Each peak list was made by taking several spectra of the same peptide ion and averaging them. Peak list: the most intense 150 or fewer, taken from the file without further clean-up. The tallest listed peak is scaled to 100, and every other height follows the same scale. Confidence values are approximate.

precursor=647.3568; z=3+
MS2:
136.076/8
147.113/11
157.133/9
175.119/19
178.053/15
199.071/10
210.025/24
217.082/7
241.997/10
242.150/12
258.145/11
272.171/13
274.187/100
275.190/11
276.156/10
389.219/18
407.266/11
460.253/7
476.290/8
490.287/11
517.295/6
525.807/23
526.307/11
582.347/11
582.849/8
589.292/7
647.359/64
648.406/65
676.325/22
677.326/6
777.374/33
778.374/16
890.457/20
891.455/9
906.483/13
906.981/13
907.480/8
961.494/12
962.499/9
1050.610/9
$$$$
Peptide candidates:
  KPQRVEQLALTSEADVR - confident, 99%
Modifications: none; Formula: C82H142N26O28; Calculated monoisotopic mass: 1939.0487 Da; Intensity explained: 69%; Cleavages seen: 9 of 16; Order taken from the database: P2-L8, A14-D15
Fragment matches:
- y1, 175.119
- y2, 274.187
- y4, 460.253
- y5, 589.292
- y6, 676.325
- y7, 777.374
- y8, 890.457
- y9, 961.494
- y16++, 906.483
- b8++, 490.287
- b9, 1050.610
- b9++, 525.807
- b10++, 582.347
- b9-NH3++, 517.295
- prec+++, 647.359
- internal SE-H2O, 199.071
- internal SE, 217.082
- internal QL, 242.150
- y2 isotope, 275.190
- b9++ isotope, 526.307
- b10++ isotope, 582.849
- y6 isotope, 677.326
- y7 isotope, 778.374
- y8 isotope, 891.455
- y16++ isotope, 906.981
- y16++ 2nd isotope, 907.480
- y9 isotope, 962.499

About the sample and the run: Sample origin: Escherichia coli. MS2 fragmentation method: HCD.